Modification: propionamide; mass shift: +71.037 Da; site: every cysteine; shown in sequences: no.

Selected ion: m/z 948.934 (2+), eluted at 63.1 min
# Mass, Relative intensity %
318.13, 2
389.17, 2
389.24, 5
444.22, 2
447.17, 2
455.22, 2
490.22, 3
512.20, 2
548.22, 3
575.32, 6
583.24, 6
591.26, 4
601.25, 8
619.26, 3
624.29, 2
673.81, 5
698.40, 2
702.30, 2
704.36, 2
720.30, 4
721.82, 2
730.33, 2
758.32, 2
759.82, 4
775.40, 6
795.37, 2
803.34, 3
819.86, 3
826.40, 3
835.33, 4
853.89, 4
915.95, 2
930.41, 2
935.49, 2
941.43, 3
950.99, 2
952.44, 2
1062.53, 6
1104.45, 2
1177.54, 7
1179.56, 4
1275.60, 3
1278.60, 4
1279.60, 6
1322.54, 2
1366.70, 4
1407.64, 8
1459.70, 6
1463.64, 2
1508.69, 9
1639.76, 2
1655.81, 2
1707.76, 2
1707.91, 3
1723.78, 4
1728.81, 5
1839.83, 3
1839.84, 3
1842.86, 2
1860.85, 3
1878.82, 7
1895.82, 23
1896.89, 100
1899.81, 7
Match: TASETETDICAEWEIK
Match probability: 99%
Not ruled out: none in contention
Calculated mass: 1895.8459 Da
Explained intensity: 29%
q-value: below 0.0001
Protein match: Rho GTPase-activating protein 26 (ARHGAP26, Q9UNA1)
Position in protein: 432-447
Species: Homo sapiens
Peak labels: internal SET (318.13), b4 (389.17), y3 (389.24), internal SETE (447.17), b5 (490.22), y4 (575.32), a6 (591.26), b6-H2O (601.25), b6 (619.26), b7-H2O (702.30), y5 (704.36), b7 (720.30), y6 (775.40), b8 (835.33), y14-H2O 2+ (853.89), b9-H2O (930.41), y8 (1062.53), b10-H2O (1104.45), y9 (1177.54), y10 (1278.60), b12 (1322.54), y11 (1407.64), y12 (1508.69), y14-NH3 (1707.76)

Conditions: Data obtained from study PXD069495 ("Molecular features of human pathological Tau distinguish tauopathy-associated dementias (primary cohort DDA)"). In terms of species, the sample is from Homo sapiens. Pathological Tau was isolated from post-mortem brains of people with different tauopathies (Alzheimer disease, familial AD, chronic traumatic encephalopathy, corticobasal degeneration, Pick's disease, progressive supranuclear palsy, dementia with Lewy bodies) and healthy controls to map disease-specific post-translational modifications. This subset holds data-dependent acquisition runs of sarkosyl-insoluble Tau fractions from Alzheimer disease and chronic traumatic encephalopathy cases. Experimental condition: material: cerebral cortex; clinical group: Alzheimer disease; extract: sarkosyl-insoluble fraction. Digestion of the proteins employed trypsin. Measurements were performed with timsTOF Pro as the instrument.